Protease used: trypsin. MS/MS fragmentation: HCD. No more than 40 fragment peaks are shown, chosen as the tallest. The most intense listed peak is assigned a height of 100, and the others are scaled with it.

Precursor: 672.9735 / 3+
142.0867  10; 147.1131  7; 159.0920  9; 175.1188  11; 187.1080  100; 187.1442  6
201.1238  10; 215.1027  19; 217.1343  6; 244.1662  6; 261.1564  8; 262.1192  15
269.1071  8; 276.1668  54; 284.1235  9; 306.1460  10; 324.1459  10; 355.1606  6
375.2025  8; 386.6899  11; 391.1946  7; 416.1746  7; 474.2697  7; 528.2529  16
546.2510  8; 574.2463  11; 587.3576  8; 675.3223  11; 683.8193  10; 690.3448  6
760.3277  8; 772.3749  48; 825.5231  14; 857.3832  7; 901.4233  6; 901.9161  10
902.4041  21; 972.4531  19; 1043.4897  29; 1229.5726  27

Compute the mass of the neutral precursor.
Evaluating 3 × (m/z − 1.00728) gives 2015.899 Da.

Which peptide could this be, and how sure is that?
DVSAFMHWAAEPFHDTR 99%

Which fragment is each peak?
159.09 imm(W), 175.12 y1, 187.11 a2, 215.10 b2, 269.11 internal MH, 276.17 y2, 284.12 b3-H2O, 306.15 internal SAF, 324.15 internal HW, 355.16 b4-H2O, 386.69 y6++, 391.19 y3, 416.17 internal FMH, 528.25 y4, 675.32 y5, 683.82 y11++, 772.37 y6, 901.42 y7, 901.92 y15++, 972.45 y8, 1043.49 y9, 1229.57 y10

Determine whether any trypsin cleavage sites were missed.
No, none.

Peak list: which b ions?
b2.

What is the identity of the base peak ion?
The ion at m/z 187.1080 is a2, corresponding to the first 2 residues (DV), charge 1+, minus CO.